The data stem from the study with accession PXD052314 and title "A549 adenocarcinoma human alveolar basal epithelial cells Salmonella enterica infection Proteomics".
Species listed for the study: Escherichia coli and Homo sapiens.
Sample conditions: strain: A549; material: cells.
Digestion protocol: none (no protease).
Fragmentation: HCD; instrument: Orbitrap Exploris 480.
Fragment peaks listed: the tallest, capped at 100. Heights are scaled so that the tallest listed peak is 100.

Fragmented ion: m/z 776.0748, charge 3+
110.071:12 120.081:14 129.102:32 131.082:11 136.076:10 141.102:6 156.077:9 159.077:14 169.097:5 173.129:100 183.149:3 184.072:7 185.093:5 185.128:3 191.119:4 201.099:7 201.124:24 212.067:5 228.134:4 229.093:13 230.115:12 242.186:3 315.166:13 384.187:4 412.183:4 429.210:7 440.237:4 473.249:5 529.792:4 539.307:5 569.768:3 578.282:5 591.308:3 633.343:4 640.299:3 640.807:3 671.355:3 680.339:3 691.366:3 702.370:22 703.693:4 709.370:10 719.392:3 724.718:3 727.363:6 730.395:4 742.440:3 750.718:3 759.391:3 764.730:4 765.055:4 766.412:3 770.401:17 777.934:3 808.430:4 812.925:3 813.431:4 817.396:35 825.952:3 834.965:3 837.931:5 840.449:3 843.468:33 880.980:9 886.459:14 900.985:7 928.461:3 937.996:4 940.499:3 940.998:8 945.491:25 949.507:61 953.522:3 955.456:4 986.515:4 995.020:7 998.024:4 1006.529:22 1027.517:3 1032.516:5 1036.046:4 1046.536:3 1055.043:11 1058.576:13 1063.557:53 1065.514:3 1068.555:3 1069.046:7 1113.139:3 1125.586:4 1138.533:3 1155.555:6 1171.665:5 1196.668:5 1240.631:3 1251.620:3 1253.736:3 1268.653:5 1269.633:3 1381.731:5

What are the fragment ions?
110.071 is H immonium, 136.076 is Y immonium, 156.077 is y1, 173.129 is a2, 201.099 is int(NN-CO), 201.124 is b2, 228.134 is int(IN), 229.093 is int(NN), 242.186 is int(LK), 315.166 is b3, 412.183 is b4-NH3, 429.210 is b4, 440.237 is y3, 473.249 is y7^2, 529.792 is y8^2, 539.307 is y4, 569.768 is b10-NH3^2, 578.282 is b10^2, 671.355 is y16^3, 691.366 is b12^2, 702.370 is y5, 709.370 is y17^3, 770.401 is precursor-NH3^3, 812.925 is b14^2, 813.431 is b14^2 13C, 817.396 is y6, 843.468 is y13^2, 900.985 is y14^2, 928.461 is y7-NH3, 940.499 is y15-H2O^2, 940.998 is y15-NH3^2, 945.491 is y7, 949.507 is y15^2, 998.024 is y16-NH3^2, 1006.529 is y16^2, 1055.043 is y17-NH3^2, 1058.576 is y8, 1063.557 is y17^2, 1138.533 is b10-NH3, 1155.555 is b10, 1171.665 is y9, 1251.620 is b11-NH3, 1268.653 is b11, 1381.731 is b12

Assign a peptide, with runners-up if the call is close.
SINNPDMRVQILKDYVRQH (prob. 0.99)